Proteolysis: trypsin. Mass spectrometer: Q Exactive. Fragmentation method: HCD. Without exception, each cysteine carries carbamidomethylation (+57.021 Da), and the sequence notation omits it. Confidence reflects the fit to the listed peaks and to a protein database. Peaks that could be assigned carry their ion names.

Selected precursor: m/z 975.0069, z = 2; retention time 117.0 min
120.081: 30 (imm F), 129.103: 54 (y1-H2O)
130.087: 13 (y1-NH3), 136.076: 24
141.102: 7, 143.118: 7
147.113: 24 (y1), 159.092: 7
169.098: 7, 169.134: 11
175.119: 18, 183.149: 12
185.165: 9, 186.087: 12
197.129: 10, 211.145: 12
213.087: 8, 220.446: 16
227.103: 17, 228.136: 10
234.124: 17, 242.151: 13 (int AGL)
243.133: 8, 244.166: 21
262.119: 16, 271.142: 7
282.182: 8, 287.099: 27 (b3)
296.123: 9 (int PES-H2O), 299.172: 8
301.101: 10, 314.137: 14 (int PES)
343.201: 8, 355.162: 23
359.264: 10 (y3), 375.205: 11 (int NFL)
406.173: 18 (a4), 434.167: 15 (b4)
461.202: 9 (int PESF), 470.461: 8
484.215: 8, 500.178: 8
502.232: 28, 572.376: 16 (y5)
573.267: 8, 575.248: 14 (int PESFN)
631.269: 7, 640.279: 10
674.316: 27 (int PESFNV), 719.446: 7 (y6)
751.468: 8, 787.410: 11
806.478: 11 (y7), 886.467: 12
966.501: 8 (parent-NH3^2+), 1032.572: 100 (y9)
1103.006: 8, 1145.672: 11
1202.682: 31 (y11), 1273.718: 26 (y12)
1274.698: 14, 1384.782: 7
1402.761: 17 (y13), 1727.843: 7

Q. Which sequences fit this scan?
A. GDNFLEAGLPESFNVLVK
Estimated probability: 0.99